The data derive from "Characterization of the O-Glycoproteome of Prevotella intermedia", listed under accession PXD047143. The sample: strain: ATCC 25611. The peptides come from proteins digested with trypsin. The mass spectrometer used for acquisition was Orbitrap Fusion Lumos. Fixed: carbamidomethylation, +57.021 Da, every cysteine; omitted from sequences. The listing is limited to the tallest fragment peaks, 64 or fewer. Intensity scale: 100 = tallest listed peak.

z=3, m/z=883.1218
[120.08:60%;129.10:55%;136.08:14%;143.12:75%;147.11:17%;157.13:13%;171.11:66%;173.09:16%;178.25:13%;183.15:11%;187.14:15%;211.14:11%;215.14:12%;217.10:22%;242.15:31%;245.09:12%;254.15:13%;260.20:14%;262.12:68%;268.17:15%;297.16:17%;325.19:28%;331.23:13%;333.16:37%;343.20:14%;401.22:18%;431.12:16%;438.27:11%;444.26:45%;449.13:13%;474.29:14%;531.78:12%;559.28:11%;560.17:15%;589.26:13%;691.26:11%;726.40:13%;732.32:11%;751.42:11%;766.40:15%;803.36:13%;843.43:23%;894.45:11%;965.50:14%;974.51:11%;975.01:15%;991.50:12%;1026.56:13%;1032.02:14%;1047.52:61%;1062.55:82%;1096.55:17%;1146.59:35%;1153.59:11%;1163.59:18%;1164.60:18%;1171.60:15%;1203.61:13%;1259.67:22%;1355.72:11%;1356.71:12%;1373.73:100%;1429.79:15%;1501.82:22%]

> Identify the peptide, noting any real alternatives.
GLATLEDGM(+15.99)EIKPLTPAQYEE(+14.02)ALK, high, 85%

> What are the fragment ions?
- 147.11: y1
- 260.20: y2
- 331.23: y3
- 474.29: y4
- 766.40: y6
- 894.45: y7
- 965.50: y8
- 1062.55: y9
- 531.78: y9^2+
- 1163.59: y10
- 1373.73: y12
- 1501.82: y13
- 751.42: y13^2+
- 974.51: y17^2+
- 1032.02: y18^2+
- 1096.55: y19^2+
- 1203.61: y21^2+
- 171.11: b2
- 242.15: b3
- 343.20: b4
- 129.10: y1-H2O
- 1355.72: y12-H2O
- 1356.71: y12-NH3
- 1171.60: y21-CH4SO^2+
- 325.19: b4-H2O
- 438.27: b5-H2O
- 143.12: a2
- 173.09: internal AT
- 183.15: internal PL-CO
- 187.14: internal TL-CO
- 211.14: internal PL
- 215.14: internal TL
- 297.16: internal PAQ
- 449.13: internal EDGM(+15.99)
- 589.26: internal PAQYE
- 732.32: internal PAQYEE(+14.02)
- 136.08: imm(Y)
- 975.01: y17^2+ isotope
- 1164.60: y10 isotope

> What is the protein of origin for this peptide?
Efflux transporter periplasmic adaptor subunit (CTI16_02265, A0AAJ3RJL4), residues 396 to 419 (not unique: other genes encoding it, 7).

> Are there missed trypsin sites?
Missed cleavages: none.

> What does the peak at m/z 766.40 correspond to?
m/z 766.40 is labelled y6, which refers to the last 6 residues (YEEALK), charge 1+.

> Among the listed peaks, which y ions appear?
y1, y2, y3, y4, y6, y7, y8, y9, y10, y12, y13, y17, y18, y19 and y21.